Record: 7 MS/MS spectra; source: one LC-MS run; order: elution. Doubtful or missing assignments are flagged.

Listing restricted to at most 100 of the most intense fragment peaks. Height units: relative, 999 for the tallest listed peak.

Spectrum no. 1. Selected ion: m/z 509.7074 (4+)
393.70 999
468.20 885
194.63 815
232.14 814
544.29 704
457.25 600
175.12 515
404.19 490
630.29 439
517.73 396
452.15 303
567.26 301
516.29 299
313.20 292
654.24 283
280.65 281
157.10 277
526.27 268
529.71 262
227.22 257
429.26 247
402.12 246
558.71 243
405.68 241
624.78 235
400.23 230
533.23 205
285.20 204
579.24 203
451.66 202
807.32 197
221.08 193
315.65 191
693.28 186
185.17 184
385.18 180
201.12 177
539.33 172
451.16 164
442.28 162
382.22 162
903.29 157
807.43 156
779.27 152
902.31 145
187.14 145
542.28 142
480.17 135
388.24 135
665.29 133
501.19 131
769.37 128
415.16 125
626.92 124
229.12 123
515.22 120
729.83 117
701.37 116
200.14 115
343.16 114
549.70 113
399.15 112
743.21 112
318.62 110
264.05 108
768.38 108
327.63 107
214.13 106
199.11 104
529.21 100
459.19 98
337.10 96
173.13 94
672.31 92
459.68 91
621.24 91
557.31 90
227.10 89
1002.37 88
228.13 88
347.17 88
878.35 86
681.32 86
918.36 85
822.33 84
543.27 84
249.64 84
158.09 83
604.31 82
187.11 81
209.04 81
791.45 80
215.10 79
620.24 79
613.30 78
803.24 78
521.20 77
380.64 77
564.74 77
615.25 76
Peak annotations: nothing assigned
Proposed peptides: unassigned

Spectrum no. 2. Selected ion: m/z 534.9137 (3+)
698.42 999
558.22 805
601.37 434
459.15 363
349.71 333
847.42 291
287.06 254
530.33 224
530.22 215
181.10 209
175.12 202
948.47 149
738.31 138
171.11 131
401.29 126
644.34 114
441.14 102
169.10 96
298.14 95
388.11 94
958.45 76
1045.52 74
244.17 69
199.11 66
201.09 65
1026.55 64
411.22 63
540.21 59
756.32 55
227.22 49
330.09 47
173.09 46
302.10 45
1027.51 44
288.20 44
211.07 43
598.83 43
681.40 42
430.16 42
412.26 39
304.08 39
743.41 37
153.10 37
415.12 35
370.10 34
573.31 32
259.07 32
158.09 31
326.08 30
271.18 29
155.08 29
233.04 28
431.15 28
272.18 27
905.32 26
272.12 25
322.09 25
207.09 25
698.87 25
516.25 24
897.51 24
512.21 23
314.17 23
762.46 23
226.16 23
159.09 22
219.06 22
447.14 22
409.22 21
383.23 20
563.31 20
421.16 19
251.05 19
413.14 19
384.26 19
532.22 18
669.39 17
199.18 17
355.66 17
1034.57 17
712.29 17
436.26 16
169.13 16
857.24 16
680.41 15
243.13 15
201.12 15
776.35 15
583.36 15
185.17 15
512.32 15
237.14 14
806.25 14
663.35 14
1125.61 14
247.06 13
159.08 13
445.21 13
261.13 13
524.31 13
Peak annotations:
| m/z | ion |
|---|---|
| 175.12 | y1+ +R |
| 288.20 | y2+ +L |
| 401.29 | y3+ +L |
| 530.33 | y4+ +E |
| 601.37 | y5+ +A |
| 698.42 | y6+ +P |
| 349.71 | y6++ |
| 847.42 | y7+ +C[+45.9877] |
| 948.47 | y8+ +T |
| 1045.52 | y9+ +P |
| 287.06 | b2+ +HC[+45.9877] |
| 388.11 | b3+ +T |
| 459.15 | b4+ +A |
| 558.22 | b5+ +V |
| 756.32 | b7+ +PT |
| 905.32 | b8+ +C[+45.9877] |
| 158.09 | y1-NH3+ |
| 271.18 | y2-NH3+ |
| 384.26 | y3-NH3+ |
| 512.32 | y4-H2O+ |
| 583.36 | y5-H2O+ |
| 680.41 | y6-H2O+ |
| 681.40 | y6-NH3+ |
| 1027.51 | y9-H2O+ |
| 370.10 | b3-H2O+ |
| 441.14 | b4-H2O+ |
| 540.21 | b5-H2O+ |
| 738.31 | b7-H2O+ |
| 259.07 | a2+ |
| 431.15 | a4+ |
| 530.22 | a5+ |
| 155.08 | internal TA-H2O |
| 169.10 | internal PA |
| 171.11 | internal AV |
| 173.09 | internal TA |
| 181.10 | internal PT-H2O |
| 199.11 | internal PT |
| 201.09 | internal AE |
| 219.06 | internal C[+45.9877]P-CO |
| 233.04 | internal C[+45.9877]T-H2O |
| 243.13 | internal EL |
| 247.06 | internal C[+45.9877]P |
| 251.05 | internal C[+45.9877]T |
| 298.14 | internal PAE |
| 304.08 | internal C[+45.9877]TA-H2O |
| 314.17 | internal AEL |
| 322.09 | internal C[+45.9877]TA |
| 411.22 | internal PAEL |
| 421.16 | internal C[+45.9877]TAV |
| 447.14 | internal C[+45.9877]PAE |
| 524.31 | internal PAELL |
Proposed peptides:
1) HC[+45.9877]TAVPTC[+45.9877]PAELLR (high)

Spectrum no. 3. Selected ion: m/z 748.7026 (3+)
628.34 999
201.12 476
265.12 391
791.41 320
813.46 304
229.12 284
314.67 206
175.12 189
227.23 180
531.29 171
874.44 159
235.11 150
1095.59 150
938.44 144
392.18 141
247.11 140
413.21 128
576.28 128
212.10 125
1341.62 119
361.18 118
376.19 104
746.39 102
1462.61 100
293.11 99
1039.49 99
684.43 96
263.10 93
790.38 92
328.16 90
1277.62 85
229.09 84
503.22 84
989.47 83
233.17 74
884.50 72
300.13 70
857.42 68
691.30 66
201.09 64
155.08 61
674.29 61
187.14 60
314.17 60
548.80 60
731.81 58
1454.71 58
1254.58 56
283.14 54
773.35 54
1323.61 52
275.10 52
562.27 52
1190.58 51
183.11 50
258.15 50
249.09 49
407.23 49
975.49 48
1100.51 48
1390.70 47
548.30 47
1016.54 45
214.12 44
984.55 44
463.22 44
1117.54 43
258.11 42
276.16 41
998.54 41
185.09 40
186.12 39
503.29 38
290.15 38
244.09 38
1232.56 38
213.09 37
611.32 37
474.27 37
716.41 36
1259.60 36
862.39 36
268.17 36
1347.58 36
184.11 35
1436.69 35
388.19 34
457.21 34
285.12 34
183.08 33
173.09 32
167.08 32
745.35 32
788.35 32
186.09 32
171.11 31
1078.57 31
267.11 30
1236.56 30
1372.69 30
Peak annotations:
| m/z | ion |
|---|---|
| 175.12 | y1+ +R |
| 503.29 | y4+ +QVT |
| 716.41 | y6+ +NV |
| 813.46 | y7+ +P |
| 407.23 | y7++ |
| 884.50 | y8+ +A |
| 998.54 | y9+ +N |
| 1095.59 | y10+ +P |
| 548.30 | y10++ |
| 201.09 | b2+ +EA |
| 314.17 | b3+ +L |
| 1078.57 | y10-NH3+ |
| 183.08 | b2-H2O+ |
| 173.09 | a2+ |
| 548.80 | y10++ isotope |
Proposed peptides:
1) EALLGSC[+45.9877]AVAADPNAPNVQVTR with an M+2 precursor (high)

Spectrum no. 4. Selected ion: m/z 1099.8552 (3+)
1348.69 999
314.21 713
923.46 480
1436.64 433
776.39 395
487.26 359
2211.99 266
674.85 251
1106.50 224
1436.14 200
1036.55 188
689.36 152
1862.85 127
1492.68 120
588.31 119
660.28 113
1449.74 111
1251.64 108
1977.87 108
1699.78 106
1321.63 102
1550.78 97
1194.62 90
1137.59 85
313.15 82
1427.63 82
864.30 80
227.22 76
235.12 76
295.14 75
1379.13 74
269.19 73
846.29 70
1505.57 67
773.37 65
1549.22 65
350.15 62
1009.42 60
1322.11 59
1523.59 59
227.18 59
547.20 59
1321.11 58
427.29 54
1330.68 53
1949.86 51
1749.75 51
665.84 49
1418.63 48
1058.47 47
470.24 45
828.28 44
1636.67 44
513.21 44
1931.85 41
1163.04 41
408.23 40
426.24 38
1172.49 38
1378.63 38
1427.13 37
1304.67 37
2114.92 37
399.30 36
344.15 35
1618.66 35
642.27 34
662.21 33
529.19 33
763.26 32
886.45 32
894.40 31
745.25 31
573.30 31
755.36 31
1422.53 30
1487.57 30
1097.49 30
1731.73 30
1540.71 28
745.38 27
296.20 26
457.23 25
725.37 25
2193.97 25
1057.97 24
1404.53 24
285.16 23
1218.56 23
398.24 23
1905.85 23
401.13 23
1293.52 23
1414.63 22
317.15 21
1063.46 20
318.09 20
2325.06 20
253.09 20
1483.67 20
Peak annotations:
| m/z | ion |
|---|---|
| 487.26 | y5+ |
| 588.31 | y6+ +T |
| 689.36 | y7+ +T |
| 776.39 | y8+ +S |
| 923.46 | y9+ +F |
| 1036.55 | y10+ +L |
| 1137.59 | y11+ +T |
| 1194.62 | y12+ +G |
| 1251.64 | y13+ +G |
| 1348.69 | y14+ +P |
| 674.85 | y14++ |
| 1449.74 | y15+ +T |
| 725.37 | y15++ |
| 1550.78 | y16+ +T |
| 1699.78 | y17+ +C[+45.9877] |
| 1862.85 | y18+ +Y |
| 1977.87 | y19+ +D |
| 2114.92 | y20+ +H |
| 1057.97 | y20++ |
| 2211.99 | y21+ +P |
| 1106.50 | y21++ |
| 2325.06 | y22+ +L |
| 1163.04 | y22++ |
| 1321.11 | y25++ +STQ |
| 1378.63 | y26++ +D |
| 1436.14 | y27++ +N[+0.9840] |
| 1492.68 | y28++ +I |
| 1549.22 | y29++ +L |
| 314.21 | b3+ +TVL |
| 427.29 | b4+ +I |
| 1949.86 | b17+ |
| 470.24 | y5-NH3+ |
| 1330.68 | y14-H2O+ |
| 665.84 | y14-H2O++ |
| 2193.97 | y21-H2O+ |
| 1097.49 | y21-H2O++ |
| 1218.56 | y23-NH3++ |
| 1427.13 | y27-H2O++ |
| 1427.63 | y27-NH3++ |
| 1483.67 | y28-H2O++ |
| 1540.71 | y29-NH3++ |
| 296.20 | b3-H2O+ |
| 1931.85 | b17-H2O+ |
| 399.30 | a4+ |
| 227.18 | internal LI |
| 235.12 | internal PH |
| 253.09 | internal HD |
| 313.15 | internal TPGG |
| 317.15 | internal STQ |
| 318.09 | internal N[+0.9840]DS |
| 344.15 | internal IN[+0.9840]D |
| 350.15 | internal PHD |
| 426.24 | internal PGGTL |
| 457.23 | internal LIN[+0.9840]D |
| 513.21 | internal PHDY |
| 573.30 | internal PGGTLF |
| 662.21 | internal PHDYC[+45.9877] |
| 763.26 | internal PHDYC[+45.9877]T |
| 1058.47 | y20++ isotope |
| 1379.13 | y26++ isotope |
| 1436.64 | y27++ isotope |
Proposed peptides:
1) TVLIN[+0.9840]DSTQLPHDYC[+45.9877]TTPGGTLFSTTPGGTR (high)

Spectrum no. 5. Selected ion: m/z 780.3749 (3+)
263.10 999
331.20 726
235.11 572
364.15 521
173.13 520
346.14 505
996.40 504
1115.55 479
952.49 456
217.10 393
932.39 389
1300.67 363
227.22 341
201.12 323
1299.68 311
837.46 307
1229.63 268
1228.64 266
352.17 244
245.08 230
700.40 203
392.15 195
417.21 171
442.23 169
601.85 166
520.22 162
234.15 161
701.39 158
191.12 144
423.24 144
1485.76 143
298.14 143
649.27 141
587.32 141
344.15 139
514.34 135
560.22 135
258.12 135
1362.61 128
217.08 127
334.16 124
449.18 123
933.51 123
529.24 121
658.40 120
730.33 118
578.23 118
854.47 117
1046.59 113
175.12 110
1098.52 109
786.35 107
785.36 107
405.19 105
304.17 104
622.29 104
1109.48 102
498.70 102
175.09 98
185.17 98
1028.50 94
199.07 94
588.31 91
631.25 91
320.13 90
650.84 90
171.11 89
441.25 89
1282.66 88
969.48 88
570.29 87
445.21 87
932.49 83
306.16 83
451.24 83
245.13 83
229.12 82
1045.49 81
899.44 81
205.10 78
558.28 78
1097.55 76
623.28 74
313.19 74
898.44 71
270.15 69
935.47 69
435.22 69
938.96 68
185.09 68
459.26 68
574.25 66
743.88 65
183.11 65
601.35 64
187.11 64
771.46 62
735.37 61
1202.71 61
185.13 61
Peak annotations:
| m/z | ion |
|---|---|
| 234.15 | y2+ +SK |
| 331.20 | y3+ +P |
| 459.26 | y4+ +Q |
| 587.32 | y5+ +Q |
| 700.40 | y6+ +I |
| 837.46 | y7+ +H |
| 952.49 | y8+ +N(deam) |
| 1115.55 | y9+ +Y |
| 558.28 | y9++ |
| 1228.64 | y10+ +L |
| 1299.68 | y11+ +A |
| 1485.76 | y12+ +W |
| 938.96 | y15++ +EDF |
| 263.10 | b2+ +FD |
| 364.15 | b3+ +T |
| 313.19 | y3-H2O+ |
| 441.25 | y4-H2O+ |
| 442.23 | y4-NH3+ |
| 570.29 | y5-NH3+ |
| 935.47 | y8-NH3+ |
| 1097.55 | y9-H2O+ |
| 1098.52 | y9-NH3+ |
| 346.14 | b3-H2O+ |
| 445.21 | b4-H2O+ |
| 574.25 | b5-H2O+ |
| 235.11 | a2+ |
| 173.13 | internal TV-CO |
| 183.11 | internal TV-H2O |
| 185.09 | internal PS |
| 185.13 | internal AL |
| 199.07 | internal DT-H2O |
| 201.12 | internal TV |
| 217.08 | internal DT |
| 229.12 | internal VE |
| 245.08 | internal ED |
| 258.12 | internal WA |
| 306.16 | internal FW-CO |
| 334.16 | internal FW |
| 344.15 | internal VED |
| 392.15 | internal EDF |
| 405.19 | internal FWA |
| 449.18 | internal DFW |
| 520.22 | internal DFWA |
| 529.24 | internal LYN(deam)H |
| 578.23 | internal EDFW |
| 1229.63 | y10+ isotope |
| 1300.67 | y11+ isotope |
Proposed peptides:
1) FDTVEDFWALYN(deam)HIQQPSK (very high)

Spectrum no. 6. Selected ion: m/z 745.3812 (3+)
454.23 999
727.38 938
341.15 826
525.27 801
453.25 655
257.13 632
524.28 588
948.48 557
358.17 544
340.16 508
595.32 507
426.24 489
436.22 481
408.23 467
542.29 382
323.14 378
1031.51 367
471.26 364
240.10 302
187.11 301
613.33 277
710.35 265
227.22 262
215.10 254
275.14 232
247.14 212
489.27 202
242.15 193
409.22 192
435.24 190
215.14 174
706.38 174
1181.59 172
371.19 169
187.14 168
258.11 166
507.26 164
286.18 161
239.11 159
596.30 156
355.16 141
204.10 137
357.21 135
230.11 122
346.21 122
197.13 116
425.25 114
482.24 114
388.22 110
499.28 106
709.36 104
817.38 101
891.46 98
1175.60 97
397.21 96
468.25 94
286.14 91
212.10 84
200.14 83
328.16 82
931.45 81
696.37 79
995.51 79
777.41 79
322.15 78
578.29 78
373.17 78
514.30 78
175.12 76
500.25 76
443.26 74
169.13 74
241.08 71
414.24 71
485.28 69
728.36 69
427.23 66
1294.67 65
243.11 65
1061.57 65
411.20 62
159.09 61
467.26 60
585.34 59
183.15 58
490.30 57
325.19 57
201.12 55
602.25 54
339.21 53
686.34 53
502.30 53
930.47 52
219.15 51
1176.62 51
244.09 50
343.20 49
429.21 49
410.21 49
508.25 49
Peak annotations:
| m/z | ion |
|---|---|
| 175.12 | y1+ +R |
| 490.30 | y4+ +TTL |
| 706.38 | y6+ +SE |
| 777.41 | y7+ +A |
| 891.46 | y8+ +N |
| 948.48 | y9+ +G |
| 1061.57 | y10+ +I |
| 1175.60 | y11+ +N |
| 242.15 | b2+ +LQ |
| 371.19 | b3+ +E |
| 686.34 | b6+ +ISD |
| 817.38 | b7+ +M |
| 930.47 | b8+ +L |
| 931.45 | y9-NH3+ |
| 343.20 | a3+ |
Proposed peptides:
1) LQEISDMLQNIGNASETTLR with an M+1 precursor (high)

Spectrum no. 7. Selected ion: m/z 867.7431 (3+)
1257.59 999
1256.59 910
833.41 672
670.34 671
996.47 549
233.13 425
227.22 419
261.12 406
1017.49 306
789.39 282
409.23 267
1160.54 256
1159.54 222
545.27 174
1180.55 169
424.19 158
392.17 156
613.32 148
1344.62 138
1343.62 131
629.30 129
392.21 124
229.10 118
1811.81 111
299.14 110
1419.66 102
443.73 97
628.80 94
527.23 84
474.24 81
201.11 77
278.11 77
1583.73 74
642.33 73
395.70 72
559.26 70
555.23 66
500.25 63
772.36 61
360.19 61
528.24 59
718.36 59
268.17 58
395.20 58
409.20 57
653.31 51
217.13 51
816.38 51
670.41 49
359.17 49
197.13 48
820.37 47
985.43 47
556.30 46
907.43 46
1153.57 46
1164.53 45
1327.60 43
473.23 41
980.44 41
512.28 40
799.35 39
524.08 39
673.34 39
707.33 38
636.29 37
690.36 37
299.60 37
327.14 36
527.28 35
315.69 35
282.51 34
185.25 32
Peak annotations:
| m/z | ion |
|---|---|
| 409.23 | y3+ +PHR |
| 556.30 | y4+ +F |
| 613.32 | y5+ +G |
| 670.34 | y6+ +G |
| 833.41 | y7+ +Y |
| 996.47 | y8+ +Y |
| 1159.54 | y9+ +Y |
| 1256.59 | y10+ +P |
| 628.80 | y10++ |
| 1419.66 | y11+ +Y |
| 268.17 | b3+ +APV |
| 545.27 | b5+ +YN |
| 642.33 | b6+ +P |
| 789.39 | b7+ +F |
| 1017.49 | b9+ +PM |
| 1180.55 | b10+ +Y |
| 1343.62 | b11+ +Y |
| 392.21 | y3-NH3+ |
| 653.31 | y6-NH3+ |
| 816.38 | y7-NH3+ |
| 528.24 | b5-NH3+ |
| 772.36 | b7-NH3+ |
| 197.13 | internal PV |
| 201.11 | internal PM-CO |
| 229.10 | internal PM |
| 233.13 | internal YP-CO |
| 261.12 | internal YP |
| 278.11 | internal YN |
| 299.14 | internal YY-CO |
| 327.14 | internal YY |
| 359.17 | internal NPF |
| 360.19 | internal PVY |
| 392.17 | internal PMY |
| 424.19 | internal YYP |
| 473.23 | internal PFPM |
| 474.24 | internal PVYN |
| 555.23 | internal PMYY |
| 636.29 | internal PFPMY |
| 718.36 | internal PVYNPF |
| 799.35 | internal PFPMYY |
| 629.30 | y10++ isotope |
| 1160.54 | y9+ isotope |
| 1257.59 | y10+ isotope |
| 1344.62 | b11+ isotope |
Proposed peptides:
1) APVYNPFPMYYPYYYGGFPHR with an M+2 precursor (very high)

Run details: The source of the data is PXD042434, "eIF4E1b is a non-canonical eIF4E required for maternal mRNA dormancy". Sample from Danio rerio. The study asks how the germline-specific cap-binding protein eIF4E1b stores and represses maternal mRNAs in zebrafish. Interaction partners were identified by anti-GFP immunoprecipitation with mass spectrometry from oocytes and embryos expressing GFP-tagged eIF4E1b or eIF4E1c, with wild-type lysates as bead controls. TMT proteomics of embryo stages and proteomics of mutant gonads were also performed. Digested with trypsin. MS2 fragmentation method: HCD.